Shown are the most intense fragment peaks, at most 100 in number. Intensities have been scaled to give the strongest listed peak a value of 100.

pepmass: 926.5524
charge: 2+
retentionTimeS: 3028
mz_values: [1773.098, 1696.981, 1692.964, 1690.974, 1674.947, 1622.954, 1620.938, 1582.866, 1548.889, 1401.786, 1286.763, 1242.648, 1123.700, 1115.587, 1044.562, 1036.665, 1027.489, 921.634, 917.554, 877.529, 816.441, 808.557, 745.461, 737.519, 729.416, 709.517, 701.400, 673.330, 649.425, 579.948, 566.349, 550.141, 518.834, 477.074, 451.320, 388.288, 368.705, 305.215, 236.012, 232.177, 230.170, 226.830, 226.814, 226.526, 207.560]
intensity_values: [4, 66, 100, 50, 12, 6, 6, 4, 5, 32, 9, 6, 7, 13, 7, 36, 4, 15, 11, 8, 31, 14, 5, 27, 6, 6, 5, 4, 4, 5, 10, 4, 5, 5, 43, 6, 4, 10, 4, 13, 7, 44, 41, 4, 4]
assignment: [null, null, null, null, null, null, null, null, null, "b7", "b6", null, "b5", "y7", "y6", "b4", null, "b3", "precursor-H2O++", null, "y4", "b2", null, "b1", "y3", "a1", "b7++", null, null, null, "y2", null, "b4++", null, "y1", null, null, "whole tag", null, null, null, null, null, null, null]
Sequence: (tmtpro)-K(tmtpro)ALDSYDK(tmtpro)
Probability: 99%
PTMs: a TMTpro tag on the N-terminus, a TMTpro tag on K1 and a TMTpro tag on K8 | Theoretical neutral mass: 1851.0923 Da | Error: -1.1 ppm | Matched intensity: 40% | Bond coverage: 7 of 7 | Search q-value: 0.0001 | Order taken from the database: none

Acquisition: Peptides were generated by digestion with trypsin. Acquisition was done on Orbitrap Fusion Lumos.